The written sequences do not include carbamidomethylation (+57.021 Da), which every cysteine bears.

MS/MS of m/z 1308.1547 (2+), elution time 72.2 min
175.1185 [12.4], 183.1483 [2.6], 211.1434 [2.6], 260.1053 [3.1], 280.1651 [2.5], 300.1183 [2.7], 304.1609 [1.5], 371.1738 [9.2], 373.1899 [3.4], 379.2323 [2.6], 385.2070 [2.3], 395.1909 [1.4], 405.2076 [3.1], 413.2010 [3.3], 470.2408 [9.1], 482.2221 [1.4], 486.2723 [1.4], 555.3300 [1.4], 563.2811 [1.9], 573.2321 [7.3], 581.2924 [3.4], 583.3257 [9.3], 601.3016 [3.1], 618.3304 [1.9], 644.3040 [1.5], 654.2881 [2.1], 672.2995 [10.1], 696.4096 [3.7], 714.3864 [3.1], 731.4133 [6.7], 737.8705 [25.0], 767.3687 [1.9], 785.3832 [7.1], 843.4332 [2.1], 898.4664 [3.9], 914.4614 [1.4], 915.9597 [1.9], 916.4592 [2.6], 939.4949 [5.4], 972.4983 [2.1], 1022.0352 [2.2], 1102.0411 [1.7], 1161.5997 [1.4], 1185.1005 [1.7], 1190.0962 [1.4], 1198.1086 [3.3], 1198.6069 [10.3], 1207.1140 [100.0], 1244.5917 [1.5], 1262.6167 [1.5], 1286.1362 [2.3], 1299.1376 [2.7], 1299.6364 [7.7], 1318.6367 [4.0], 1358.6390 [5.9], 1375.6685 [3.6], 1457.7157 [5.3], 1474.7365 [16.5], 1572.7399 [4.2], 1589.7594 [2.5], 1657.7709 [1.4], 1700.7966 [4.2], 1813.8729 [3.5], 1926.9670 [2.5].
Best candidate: SDPLCVLLQDVGGGSWAELGRTER [99%]
Mods: only the fixed ones; Elemental formula: C111H179N33O38S; Share of listed intensity explained: 92%; Backbone bonds with an ion: 16 of 23; Observed mass: 2614.295 Da
Matched peaks:
* 175.1185 = y1
* 183.1483 = internal PL-CO
* 211.1434 = internal PL
* 260.1053 = internal CV
* 300.1183 = b3
* 304.1609 = y2
* 371.1738 = internal PLC
* 373.1899 = internal LCV
* 385.2070 = a4
* 395.1909 = b4-H2O
* 405.2076 = y3
* 413.2010 = b4
* 470.2408 = internal PLCV
* 486.2723 = internal LCVL
* 573.2321 = b5
* 583.3257 = internal PLCVL
* 601.3016 = y5-NH3
* 618.3304 = y5
* 644.3040 = a6
* 654.2881 = b6-H2O
* 672.2995 = b6
* 696.4096 = internal PLCVLL
* 714.3864 = y6-NH3
* 731.4133 = y6
* 737.8705 = y14^2
* 767.3687 = b7-H2O
* 785.3832 = b7
* 843.4332 = y7-NH3
* 898.4664 = b8
* 914.4614 = y8-NH3
* 915.9597 = y17^2
* 916.4592 = y17^2+i
* 972.4983 = y18^2
* 1022.0352 = y19^2
* 1102.0411 = y20^2
* 1198.1086 = y22-H2O^2
* 1198.6069 = y22-NH3^2
* 1207.1140 = y22^2
* 1244.5917 = y11-NH3
* 1299.1376 = precursor-H2O^2
* 1299.6364 = precursor-NH3^2
* 1318.6367 = y12
* 1358.6390 = y13-NH3
* 1375.6685 = y13
* 1457.7157 = y14-NH3
* 1474.7365 = y14
* 1572.7399 = y15-NH3
* 1589.7594 = y15
* 1700.7966 = y16-NH3
* 1813.8729 = y17-NH3
* 1926.9670 = y18-NH3

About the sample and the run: Organism(s): Homo sapiens. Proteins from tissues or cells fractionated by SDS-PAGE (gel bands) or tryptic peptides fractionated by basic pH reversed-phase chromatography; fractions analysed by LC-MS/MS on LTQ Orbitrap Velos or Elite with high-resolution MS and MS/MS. Digestion: trypsin. Note that fragmentation was by HCD.